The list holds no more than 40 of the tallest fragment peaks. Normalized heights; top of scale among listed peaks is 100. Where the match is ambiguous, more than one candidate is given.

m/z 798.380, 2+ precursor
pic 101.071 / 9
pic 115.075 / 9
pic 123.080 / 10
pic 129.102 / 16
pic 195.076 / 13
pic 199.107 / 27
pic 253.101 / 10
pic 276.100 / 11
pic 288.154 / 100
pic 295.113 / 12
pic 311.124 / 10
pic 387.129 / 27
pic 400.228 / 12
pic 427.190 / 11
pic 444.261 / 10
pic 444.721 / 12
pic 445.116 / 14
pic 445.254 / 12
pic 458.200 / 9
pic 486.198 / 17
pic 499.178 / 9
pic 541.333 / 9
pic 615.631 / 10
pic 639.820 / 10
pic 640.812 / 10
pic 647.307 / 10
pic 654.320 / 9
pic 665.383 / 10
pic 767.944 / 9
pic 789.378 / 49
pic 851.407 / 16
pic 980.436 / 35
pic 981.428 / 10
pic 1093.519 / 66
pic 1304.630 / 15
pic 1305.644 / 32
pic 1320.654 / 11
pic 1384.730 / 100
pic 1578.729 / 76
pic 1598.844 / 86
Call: QM[Oxidation]QVLESC[Carbamidomethyl]TATVGR, 0.90
Modifications: oxidation on M2 and carbamidomethylation on C8 | Explained intensity: 26% | Protein: Large ribosomal subunit protein uL2m (Mrpl2, Q9D773) | Protein positions: 234-247 | Protein's organism: Mus musculus | Order not shown by the fragments: Q1-M2, Q3-V4, S7-R14
Peak identities: 101.071 a1; 276.100 b2; 387.129 b3-NH3; 486.198 b4-NH3; 789.378 precursor-H2O++; 851.407 y8; 980.436 y9; 1093.519 y10; 1320.654 y12

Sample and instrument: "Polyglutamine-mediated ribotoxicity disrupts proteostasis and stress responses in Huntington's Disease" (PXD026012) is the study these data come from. Species in the dataset: Homo sapiens and Mus musculus. Sample details: method: HCD, Orbitrap MS/MS peak list (MaxQuant). Peptides were generated by digestion with trypsin. The peak lists were processed by MaxQuant, which moves fragments of known charge to their 1+ m/z.